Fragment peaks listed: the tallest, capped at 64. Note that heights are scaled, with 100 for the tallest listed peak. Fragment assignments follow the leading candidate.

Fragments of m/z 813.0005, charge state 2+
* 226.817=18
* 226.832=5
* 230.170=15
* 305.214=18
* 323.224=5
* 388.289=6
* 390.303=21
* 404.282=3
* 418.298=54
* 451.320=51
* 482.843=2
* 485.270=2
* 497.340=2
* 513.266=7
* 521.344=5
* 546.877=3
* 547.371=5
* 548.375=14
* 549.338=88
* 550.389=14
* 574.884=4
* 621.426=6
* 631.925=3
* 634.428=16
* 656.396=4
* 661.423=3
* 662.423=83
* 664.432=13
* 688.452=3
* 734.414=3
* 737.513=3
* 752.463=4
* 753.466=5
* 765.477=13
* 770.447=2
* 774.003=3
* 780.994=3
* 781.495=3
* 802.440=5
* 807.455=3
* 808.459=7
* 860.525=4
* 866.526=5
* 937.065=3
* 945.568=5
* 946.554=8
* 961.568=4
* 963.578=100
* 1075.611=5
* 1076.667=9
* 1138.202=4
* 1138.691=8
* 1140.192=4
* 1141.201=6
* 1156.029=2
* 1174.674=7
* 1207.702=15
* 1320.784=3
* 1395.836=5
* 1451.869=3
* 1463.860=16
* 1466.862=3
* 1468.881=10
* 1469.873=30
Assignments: {"y1 +K(+304.21)": 451.320, "y2 +V": 550.389, "y3 +N": 664.432, "y4 +T": 765.477, "y5 +T": 866.526, "y6 +P": 963.578, "y7 +I": 1076.667, "y8 +M": 1207.702, "b1 +(+304.21)-I": 418.298, "b2 +M": 549.338, "b3 +I": 662.423, "b5 +PT": 860.525, "b6 +T": 961.568, "b7 +N": 1075.611, "b8 +V": 1174.674, "y6-H2O": 945.568, "y6-NH3": 946.554, "a1": 390.303, "a2": 521.344, "a3": 634.428, "internal-PTTNV": 513.266, "intact tag": 305.214}
Top candidate: (+304.21)-IMIPTTNVK(+304.21)
Certainty: 99%
Close rivals: none found
Molecular formula: C61[13C]14H131N13[15N]4O19S | Error: -0.9 ppm | Matched intensity: 69% | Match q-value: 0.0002 | Source protein: Putative CarD-like transcriptional regulator (Bd2320, Q6MKR5) | Taxon: Bdellovibrio bacteriovorus

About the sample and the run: Species of origin: Bdellovibrio bacteriovorus HD100. The sample: strain: HD100 and K-12 MG1655; material: cell pellet; genotype: wild type; medium: Ca/HEPES buffer. Peptides were generated by digestion with trypsin. Acquired on Orbitrap Fusion Lumos.